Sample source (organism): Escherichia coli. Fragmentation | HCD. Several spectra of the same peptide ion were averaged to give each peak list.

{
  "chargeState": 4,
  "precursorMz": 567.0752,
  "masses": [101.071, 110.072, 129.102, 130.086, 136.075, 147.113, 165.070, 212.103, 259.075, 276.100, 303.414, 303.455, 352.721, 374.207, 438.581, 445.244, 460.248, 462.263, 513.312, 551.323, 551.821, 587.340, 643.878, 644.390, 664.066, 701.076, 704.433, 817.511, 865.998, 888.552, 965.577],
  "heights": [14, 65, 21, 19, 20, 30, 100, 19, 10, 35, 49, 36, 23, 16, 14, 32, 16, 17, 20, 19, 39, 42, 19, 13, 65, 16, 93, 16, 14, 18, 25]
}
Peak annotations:
y1 +K: 147.113
y6: 704.433
y6(2+): 352.721
y7 +I: 817.511
y8 +A: 888.552
y9(2+) +H: 513.312
y18(3+): 664.066
b2 +M[Oxidation]Q: 276.100
y1-H2O: 129.102
y1-NH3: 130.086
b2-CH4SO: 212.103
b2-NH3: 259.075
internal-PLY: 374.207
internal-PLYA: 445.244
Q immonium: 101.071
H immonium: 110.072
Y immonium: 136.075
First choice: M[Oxidation]QPGITLRDLVHAIPLYAIK - 90%
Mods: oxidation on M1; Formula: C104H173N27O27S; Monoisotopic mass: 2264.2715 Da; Cleavages seen: 6 of 19; Source protein: Aconitate hydratase B (acnB, P36683); Location: 540-559; Protein's organism: Escherichia coli; Order not shown by the fragments: M1-Q2, P3-V11, P15-I19